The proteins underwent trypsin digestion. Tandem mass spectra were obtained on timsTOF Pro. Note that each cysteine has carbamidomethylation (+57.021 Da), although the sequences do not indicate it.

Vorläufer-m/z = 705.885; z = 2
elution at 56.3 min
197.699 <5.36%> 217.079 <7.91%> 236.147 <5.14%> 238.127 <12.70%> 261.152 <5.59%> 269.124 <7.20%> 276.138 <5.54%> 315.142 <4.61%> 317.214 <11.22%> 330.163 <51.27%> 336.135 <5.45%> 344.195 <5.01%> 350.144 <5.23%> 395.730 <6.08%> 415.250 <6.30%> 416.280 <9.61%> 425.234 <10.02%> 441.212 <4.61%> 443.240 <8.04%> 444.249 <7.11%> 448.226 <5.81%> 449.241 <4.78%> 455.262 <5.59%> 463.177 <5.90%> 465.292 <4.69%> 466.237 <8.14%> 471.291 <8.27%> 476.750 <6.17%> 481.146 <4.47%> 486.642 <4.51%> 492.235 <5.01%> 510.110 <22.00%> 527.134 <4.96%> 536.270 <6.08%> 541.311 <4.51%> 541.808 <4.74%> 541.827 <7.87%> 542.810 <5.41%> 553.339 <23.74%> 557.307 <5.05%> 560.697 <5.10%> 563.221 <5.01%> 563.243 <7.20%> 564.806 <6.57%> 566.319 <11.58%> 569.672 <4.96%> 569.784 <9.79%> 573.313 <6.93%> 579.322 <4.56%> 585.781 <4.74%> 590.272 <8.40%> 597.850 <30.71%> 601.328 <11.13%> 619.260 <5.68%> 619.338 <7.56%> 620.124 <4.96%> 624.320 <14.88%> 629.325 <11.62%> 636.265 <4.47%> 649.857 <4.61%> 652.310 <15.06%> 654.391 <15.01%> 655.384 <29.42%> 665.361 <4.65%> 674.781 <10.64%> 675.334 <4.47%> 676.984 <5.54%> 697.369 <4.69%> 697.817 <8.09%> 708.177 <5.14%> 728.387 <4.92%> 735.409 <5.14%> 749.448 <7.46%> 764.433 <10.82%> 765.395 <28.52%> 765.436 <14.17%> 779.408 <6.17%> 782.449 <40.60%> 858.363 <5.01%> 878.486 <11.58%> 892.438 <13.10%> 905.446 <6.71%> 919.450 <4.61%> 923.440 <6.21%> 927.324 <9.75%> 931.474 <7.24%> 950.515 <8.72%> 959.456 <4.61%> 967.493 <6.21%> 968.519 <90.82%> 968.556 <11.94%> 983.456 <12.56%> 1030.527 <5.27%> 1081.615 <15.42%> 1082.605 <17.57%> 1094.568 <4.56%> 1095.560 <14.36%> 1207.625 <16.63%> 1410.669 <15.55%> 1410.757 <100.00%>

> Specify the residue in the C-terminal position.
K (lysine).

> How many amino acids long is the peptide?
The peptide is 12 residues long.

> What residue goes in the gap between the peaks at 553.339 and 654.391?
The interval measures 101.052 and matches threonine (T), residue mass 101.048.

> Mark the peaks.
217.079  b2
317.214  y3
330.163  b3
415.250  a4
416.280  y4
425.234  b4-H2O
443.240  b4
466.237  int QTHV
541.311  y9(2+)
541.808  y9(2+) 13C
553.339  y5
597.850  y10(2+)
601.328  a5
624.320  b11-NH3(2+)
629.325  b5
654.391  y6
697.369  precursor-NH3(2+)
764.433  y7-H2O
765.436  y7-NH3
782.449  y7
950.515  y8-H2O
968.519  y8
1081.615  y9
1094.568  b9
1207.625  b10
1410.757  precursor

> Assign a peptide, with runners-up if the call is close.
{"SELLWQTHVLGK": "99%"}